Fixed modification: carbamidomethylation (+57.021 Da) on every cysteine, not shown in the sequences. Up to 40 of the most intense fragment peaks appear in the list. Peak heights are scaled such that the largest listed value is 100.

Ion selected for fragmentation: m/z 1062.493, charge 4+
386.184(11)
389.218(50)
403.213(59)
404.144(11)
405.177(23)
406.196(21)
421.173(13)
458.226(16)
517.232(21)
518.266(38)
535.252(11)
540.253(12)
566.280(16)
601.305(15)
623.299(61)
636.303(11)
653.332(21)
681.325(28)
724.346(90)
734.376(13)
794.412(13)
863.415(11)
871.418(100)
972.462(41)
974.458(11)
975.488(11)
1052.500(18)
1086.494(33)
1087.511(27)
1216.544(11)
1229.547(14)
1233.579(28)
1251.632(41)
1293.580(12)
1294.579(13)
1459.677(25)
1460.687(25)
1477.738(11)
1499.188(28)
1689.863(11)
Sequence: IFQEYIEEKAPGAWQLEDERHMSPEFNTFTGYPMR
Posterior probability: 0.90
Modified residues: none
Chemical formula: C192H276N48O58S2
Monoisotopic mass: 4245.9565 Da
Share of listed intensity explained: 77%
Protein match: Uncharacterized protein (LtaPh_2701800, A0A640KK98)
Neutral mass: 4245.943 Da
Order not fixed by the main ion series: I1-Q3, K9-A10, P11-S23, P24-E25, F26-N27, P33-R35
Fragment assignments:
m/z 386.184: y3-NH3
m/z 389.218: b3
m/z 403.213: y3
m/z 405.177: int FQE
m/z 406.196: int EYI
m/z 421.173: int QEY
m/z 458.226: int EEKA
m/z 518.266: b4
m/z 535.252: y9-NH3^2
m/z 566.280: y4
m/z 623.299: y5
m/z 653.332: a5
m/z 681.325: b5
m/z 724.346: y6
m/z 794.412: b6
m/z 871.418: y7
m/z 972.462: y8
m/z 1052.500: b8
m/z 1216.544: y10-NH3
m/z 1233.579: y10
m/z 1251.632: b10
m/z 1459.677: y12
m/z 1460.687: y12 13C
m/z 1499.188: b25-NH3^2

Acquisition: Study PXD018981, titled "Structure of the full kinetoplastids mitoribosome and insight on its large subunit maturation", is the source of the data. The study's record names Leishmania tarentolae and Trypanosoma cruzi cruzi. Proteins were cut into peptides with trypsin. Source instrument: Q Exactive.